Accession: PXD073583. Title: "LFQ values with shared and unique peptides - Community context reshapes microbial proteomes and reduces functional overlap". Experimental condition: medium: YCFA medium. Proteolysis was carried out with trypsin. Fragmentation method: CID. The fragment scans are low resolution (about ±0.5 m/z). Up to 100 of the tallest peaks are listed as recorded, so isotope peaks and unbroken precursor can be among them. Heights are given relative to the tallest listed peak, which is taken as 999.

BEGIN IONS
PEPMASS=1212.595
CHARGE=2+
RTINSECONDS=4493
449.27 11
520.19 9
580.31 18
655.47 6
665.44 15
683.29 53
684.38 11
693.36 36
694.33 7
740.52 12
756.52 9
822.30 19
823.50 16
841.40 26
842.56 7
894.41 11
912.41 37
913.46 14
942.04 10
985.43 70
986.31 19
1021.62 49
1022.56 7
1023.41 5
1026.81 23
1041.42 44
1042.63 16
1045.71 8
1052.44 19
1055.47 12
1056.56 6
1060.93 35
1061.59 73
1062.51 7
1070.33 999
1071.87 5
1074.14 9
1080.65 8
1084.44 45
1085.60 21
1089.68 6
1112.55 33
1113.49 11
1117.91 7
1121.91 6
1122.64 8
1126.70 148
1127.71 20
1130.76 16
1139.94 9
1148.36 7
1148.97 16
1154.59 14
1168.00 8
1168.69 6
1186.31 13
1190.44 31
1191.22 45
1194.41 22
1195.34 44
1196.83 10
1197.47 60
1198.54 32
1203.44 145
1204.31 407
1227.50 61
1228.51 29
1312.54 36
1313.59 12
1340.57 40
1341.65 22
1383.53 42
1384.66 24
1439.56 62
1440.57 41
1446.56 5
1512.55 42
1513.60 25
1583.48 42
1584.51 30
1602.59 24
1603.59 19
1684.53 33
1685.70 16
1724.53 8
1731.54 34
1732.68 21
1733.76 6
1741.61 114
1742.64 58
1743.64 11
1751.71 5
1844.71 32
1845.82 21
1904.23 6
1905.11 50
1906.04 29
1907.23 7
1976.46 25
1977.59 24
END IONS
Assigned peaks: y6 (693.36), y8 (985.43), y9 (1084.44), y10 (1197.47), y12 (1383.53), y13 (1512.55), y14 (1583.48), y15 (1684.53), y16 (1741.61), y18 2+ (1021.62), y19 2+ (1070.33), y20 2+ (1126.70), b6 (683.29), b8 (841.40), b9 (912.41), b10 (1041.42), b11 (1112.55), b12 (1227.50), b13 (1340.57), b14 (1439.56), b15 (1602.59), b16 (1731.54), b17 (1844.71), precursor-H2O 2+ (1203.44), precursor-NH3 2+ (1204.31), b6 13C (684.38), y6 13C (694.33), b8 13C (842.56), b9 13C (913.46), y8 13C (986.31), y9 13C (1085.60), b11 13C (1113.49), y10 13C (1198.54), b12 13C (1228.51), b13 13C (1341.65), y12 13C (1384.66), b14 13C (1440.57), y13 13C (1513.60), y14 13C (1584.51), b15 13C (1603.59), y15 13C (1685.70), b16 13C (1732.68), y16 13C (1742.64), b17 13C (1845.82)
Call: TALPHYGTAEADIVYELMNSTK (very high, 99%)
Modified residues: none | Chemical formula: C107H166N26O36S | Intensity explained: 78% | Bonds covered: 15 of 21 | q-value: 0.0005 | Protein's organism: Butyrivibrio fibrisolvens | Order taken from the database: T1-A2, H5-Y6, M18-K22